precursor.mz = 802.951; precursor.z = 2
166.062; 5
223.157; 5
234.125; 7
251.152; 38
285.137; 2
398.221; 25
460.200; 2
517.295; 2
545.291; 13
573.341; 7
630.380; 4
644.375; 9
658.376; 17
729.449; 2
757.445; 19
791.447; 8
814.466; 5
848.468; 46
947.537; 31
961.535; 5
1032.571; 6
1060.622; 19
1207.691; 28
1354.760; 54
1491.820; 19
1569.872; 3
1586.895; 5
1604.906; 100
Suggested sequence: LHFFLVGFAPLTSR [firm, 99%]
Calculated monoisotopic mass: 1603.8875 Da
Explained intensity: 95%
Bond coverage: 9 of 13
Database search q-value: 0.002
Source protein: Tubulin beta chain (Btub, D9YM19)
Location: 256-269
Residues whose order the peaks leave open: P10-R14
Annotated peaks:
166.062; 5 = unknown
223.157; 5 = a2
234.125; 7 = unknown
251.152; 38 = b2
285.137; 2 = int HF
398.221; 25 = b3
460.200; 2 = unknown
517.295; 2 = a4
545.291; 13 = b4
573.341; 7 = y5
630.380; 4 = a5
644.375; 9 = y6
658.376; 17 = b5
729.449; 2 = a6
757.445; 19 = b6
791.447; 8 = y7
814.466; 5 = b7
848.468; 46 = y8
947.537; 31 = y9
961.535; 5 = b8
1032.571; 6 = b9
1060.622; 19 = y10
1207.691; 28 = y11
1354.760; 54 = y12
1491.820; 19 = y13
1569.872; 3 = unknown
1586.895; 5 = unknown
1604.906; 100 = prec

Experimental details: The sample was taken from Diplonema papillatum. Experimental condition: strain: ATCC 50162; material: cells; medium: ocean salt medium with 1% horse serum and 0.04% yeast extract; time: late exponential phase. The proteins underwent trypsin digestion. Instrument of acquisition: LTQ Orbitrap Elite. The peak lists were processed by MaxQuant, which moves fragments of known charge to their 1+ m/z.